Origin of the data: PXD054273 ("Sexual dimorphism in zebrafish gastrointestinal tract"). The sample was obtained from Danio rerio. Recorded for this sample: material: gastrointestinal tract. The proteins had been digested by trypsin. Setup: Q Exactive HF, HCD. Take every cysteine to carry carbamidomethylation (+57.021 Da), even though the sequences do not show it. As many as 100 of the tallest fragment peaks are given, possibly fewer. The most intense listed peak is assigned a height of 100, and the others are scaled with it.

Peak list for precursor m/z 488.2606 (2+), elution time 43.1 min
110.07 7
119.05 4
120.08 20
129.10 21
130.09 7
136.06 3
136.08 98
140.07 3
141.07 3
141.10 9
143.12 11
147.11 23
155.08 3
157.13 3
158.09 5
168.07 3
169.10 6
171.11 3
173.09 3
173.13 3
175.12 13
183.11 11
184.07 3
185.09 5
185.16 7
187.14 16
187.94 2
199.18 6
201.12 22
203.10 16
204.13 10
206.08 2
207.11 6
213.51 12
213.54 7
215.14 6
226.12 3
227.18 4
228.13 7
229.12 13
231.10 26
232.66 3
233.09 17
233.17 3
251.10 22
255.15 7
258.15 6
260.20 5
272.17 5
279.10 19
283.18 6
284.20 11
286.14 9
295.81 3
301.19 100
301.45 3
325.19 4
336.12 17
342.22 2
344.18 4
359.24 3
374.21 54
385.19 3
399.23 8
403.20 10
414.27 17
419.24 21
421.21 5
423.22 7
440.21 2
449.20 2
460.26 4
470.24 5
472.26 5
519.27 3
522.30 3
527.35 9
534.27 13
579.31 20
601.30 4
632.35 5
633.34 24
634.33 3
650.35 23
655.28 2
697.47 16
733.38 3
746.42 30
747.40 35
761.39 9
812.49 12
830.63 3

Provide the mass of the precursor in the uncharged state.
974.507 Da, obtained as 2 × (m/z − 1.00728).

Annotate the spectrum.
147.11 [y1], 423.22 [y3], 522.30 [y4], 579.31 [y5], 650.35 [y6], 747.40 [y7], 374.21 [y7++], 229.12 [b2], 129.10 [y1-H2O], 130.09 [y1-NH3], 258.15 [y2-H2O], 201.12 [a2], 226.12 [internal PAG], 228.13 [internal AGV], 325.19 [internal PAGV], 472.26 [internal PAGVF], 601.30 [internal PAGVFE], 120.08 [imm F]

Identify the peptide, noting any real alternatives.
LDPAGVFEK
Assignment confidence: 0.99
Not ruled out: n/a
Further peaks fit a co-eluting peptide: YDGIILPGK [z=2] - 204.13 [y2], 279.10 [b2], 301.19 [y3], 336.12 [b3], 414.27 [y4], 449.20 [b4], 527.35 [y5], 697.47 [y7], 812.49 [y8]